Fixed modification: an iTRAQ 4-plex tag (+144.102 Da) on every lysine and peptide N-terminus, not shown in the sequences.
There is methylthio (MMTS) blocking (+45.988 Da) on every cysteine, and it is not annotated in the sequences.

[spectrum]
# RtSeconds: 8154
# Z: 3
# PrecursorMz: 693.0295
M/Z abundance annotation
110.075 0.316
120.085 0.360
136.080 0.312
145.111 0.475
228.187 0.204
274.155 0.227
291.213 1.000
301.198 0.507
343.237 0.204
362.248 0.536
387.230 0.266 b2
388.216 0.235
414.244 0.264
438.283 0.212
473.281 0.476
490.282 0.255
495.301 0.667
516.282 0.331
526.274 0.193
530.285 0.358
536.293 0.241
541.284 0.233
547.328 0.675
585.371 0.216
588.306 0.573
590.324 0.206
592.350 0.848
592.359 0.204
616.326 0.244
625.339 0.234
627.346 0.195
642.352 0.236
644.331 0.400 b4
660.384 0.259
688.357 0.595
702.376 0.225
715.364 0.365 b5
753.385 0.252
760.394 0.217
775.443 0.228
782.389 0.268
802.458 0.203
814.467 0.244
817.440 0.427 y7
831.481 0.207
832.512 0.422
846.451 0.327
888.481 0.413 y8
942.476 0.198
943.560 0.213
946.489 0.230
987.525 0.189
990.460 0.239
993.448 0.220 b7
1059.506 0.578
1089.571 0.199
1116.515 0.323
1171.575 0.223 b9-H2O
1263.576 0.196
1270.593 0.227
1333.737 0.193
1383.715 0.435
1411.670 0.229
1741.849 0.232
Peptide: EIEQAYDPVAGIFLPDR
Probability correct: 0.90
PTMs: only the fixed ones
Chemical formula: C92[13C]3H145N22[15N]O29
Mass error: +0.8 ppm
Bonds covered: 6 of 16
Protein: Methionine--tRNA ligase (metG, B5ENA8)
Position in protein: 121-137
Neutral mass: 2076.067 Da
Residues the ladder does not order: E1-I2, E3-Q4, Y6-D7, P8-V9, G11-R17

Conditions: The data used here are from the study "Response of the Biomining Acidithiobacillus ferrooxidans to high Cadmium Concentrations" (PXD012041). Source species: Acidithiobacillus ferrooxidans ATCC 53993. Sample details: strain: ATCC 53993; material: cells; itraq mix: control (114), adapted to 100 mM CdSO4 (115), 60 min shock in 75 mM CdSO4 (116). The peptides result from digestion with trypsin. Instrument = TripleTOF 5600.